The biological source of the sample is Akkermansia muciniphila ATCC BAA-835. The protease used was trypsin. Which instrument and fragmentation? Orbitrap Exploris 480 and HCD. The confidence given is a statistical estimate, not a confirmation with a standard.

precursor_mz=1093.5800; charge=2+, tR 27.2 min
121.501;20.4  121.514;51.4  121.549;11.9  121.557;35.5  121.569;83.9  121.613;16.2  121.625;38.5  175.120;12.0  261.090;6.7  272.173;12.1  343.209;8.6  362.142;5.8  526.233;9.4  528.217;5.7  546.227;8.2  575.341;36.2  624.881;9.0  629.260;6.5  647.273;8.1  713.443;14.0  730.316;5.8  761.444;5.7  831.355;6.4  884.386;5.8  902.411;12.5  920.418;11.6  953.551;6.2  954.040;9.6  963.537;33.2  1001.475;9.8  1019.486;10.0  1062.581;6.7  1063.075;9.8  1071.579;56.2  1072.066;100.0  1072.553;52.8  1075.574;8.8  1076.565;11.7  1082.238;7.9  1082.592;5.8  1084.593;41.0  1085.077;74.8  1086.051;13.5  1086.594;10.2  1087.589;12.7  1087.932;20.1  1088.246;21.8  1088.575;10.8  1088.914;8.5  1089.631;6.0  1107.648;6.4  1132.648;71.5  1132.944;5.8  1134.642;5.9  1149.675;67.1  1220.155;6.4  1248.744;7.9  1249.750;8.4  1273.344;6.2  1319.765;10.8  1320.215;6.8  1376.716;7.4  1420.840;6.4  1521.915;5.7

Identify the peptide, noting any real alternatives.
METTTTTTAVPPLELTRAPR
Conf.: 99%
Next best: none

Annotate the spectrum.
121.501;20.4[?]  121.514;51.4[?]  121.549;11.9[?]  121.557;35.5[?]  121.569;83.9[?]  121.613;16.2[?]  121.625;38.5[?]  175.120;12.0[y(1)]  261.090;6.7[b(2)]  272.173;12.1[y(2)]  343.209;8.6[y(3)]  362.142;5.8[b(3)]  526.233;9.4[?]  528.217;5.7[?]  546.227;8.2[b(5)-H2O]  575.341;36.2[y(10)(2+)]  624.881;9.0[y(11)(2+)]  629.260;6.5[?]  647.273;8.1[b(6)-H2O]  713.443;14.0[y(6)]  730.316;5.8[?]  761.444;5.7[y(14)(2+)]  831.355;6.4[?]  884.386;5.8[?]  902.411;12.5[?]  920.418;11.6[?]  953.551;6.2[?]  954.040;9.6[?]  963.537;33.2[y(18)(2+)]  1001.475;9.8[?]  1019.486;10.0[b(10)-H2O]  1062.581;6.7[?]  1063.075;9.8[?]  1071.579;56.2[?]  1072.066;100.0[?]  1072.553;52.8[?]  1075.574;8.8[?]  1076.565;11.7[?]  1082.238;7.9[?]  1082.592;5.8[?]  1084.593;41.0[?]  1085.077;74.8[parent-NH3(2+)]  1086.051;13.5[?]  1086.594;10.2[?]  1087.589;12.7[?]  1087.932;20.1[?]  1088.246;21.8[?]  1088.575;10.8[?]  1088.914;8.5[?]  1089.631;6.0[?]  1107.648;6.4[?]  1132.648;71.5[y(10)-NH3]  1132.944;5.8[?]  1134.642;5.9[?]  1149.675;67.1[y(10)]  1220.155;6.4[?]  1248.744;7.9[y(11)]  1249.750;8.4[y(11)+i]  1273.344;6.2[?]  1319.765;10.8[?]  1320.215;6.8[?]  1376.716;7.4[?]  1420.840;6.4[y(13)]  1521.915;5.7[?]

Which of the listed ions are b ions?
b2 and b3.

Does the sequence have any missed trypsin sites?
The enzyme failed to cut after R17, giving a count of 1.

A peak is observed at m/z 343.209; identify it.
The m/z 343.209 peak is y(3), meaning the last 3 residues (APR), charge 1+.

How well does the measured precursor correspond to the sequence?
m/z calculated: 1093.5779. Resulting error: +1.9 ppm.